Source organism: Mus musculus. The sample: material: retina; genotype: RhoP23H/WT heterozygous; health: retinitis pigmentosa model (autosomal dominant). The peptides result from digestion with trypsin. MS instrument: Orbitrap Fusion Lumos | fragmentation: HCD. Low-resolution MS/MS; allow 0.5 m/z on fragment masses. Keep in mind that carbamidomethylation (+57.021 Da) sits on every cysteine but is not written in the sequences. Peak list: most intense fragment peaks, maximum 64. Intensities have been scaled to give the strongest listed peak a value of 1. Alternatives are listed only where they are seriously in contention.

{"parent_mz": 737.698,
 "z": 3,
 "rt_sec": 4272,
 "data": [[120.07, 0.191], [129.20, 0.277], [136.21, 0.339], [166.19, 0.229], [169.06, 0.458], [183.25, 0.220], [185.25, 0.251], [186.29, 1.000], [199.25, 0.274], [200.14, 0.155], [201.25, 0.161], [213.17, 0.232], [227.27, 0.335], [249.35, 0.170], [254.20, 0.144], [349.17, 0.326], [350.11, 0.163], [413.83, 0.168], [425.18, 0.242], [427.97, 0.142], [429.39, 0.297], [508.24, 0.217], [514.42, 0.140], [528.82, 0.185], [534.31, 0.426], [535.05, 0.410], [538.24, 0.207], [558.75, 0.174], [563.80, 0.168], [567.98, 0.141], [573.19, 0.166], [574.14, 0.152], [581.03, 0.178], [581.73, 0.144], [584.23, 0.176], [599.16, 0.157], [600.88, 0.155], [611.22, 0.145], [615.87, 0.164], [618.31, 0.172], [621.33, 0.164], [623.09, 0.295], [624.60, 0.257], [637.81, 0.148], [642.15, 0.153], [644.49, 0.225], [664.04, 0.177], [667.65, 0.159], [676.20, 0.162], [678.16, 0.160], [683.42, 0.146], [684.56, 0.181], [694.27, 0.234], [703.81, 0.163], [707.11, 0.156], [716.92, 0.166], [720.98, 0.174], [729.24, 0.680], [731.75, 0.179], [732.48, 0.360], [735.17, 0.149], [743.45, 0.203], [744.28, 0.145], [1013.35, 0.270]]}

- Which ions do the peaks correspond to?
  186.29 → b2+
169.06 → b2-NH3+
534.31 → y9++
136.21 → imm. Y
349.17 → b3+
429.39 → y7++
1013.35 → y17++
694.27 → y6+
166.19 → y1+
508.24 → y4+
120.07 → imm. F
731.75 → p-H2O+++
584.23 → y15+++ or y10++
621.33 → b11++
676.20 → y17+++ or y6-H2O+
678.16 → b12++
514.42 → b9-H2O++

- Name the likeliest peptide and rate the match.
  GQYISPFHDVPIYADKDVF
Chance of being right: 0.99
Could also be: -